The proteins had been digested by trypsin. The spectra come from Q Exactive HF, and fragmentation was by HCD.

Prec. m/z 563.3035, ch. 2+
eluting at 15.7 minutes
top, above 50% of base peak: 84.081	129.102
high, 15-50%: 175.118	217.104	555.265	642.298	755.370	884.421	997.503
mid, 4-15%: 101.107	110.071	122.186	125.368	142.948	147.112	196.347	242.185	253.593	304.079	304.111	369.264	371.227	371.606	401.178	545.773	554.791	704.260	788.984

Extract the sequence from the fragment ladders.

The precursor has m/z 563.3035 and charge 2+, which gives a neutral mass of 1124.592 Da.

y ladder, read from the C-terminal end, beginning with water plus a proton (19.018):
y1 175.118: +156.100 = R
y 555.265: +380.147 = a stretch that the mass alone does not identify
y 642.298: +87.033 = S
y 755.370: +113.072 = L/I
y 884.421: +129.051 = E
y 997.503: +113.082 = L/I
Final y -> MH+: 128.10 = K

b-ion ladder, read starting at the N-terminus, from a single proton (1.007):
b2 242.185: +241.178 = a gap consistent with K + L/I
b3 371.227: +129.042 = E

The steps fix KLELS{380.147}R, where a mass stands for residues that they leave open. Mass does not tell L from I, so L stands for either.

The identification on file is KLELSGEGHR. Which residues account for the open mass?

380.147 Da is GEGH, whose residues add up to 380.144.
Its calculated mass is 1124.594 Da, and the precursor gives 1124.592.

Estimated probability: 99%
Fragment matches:
- 84.08: Imm-K-NH3
- 101.11: a1
- 110.07: Imm-H
- 175.12: y1
- 242.19: b2
- 371.23: b3
- 554.79: parent-NH3++
- 555.27: y5
- 642.30: y6
- 755.37: y7
- 884.42: y8
- 997.50: y9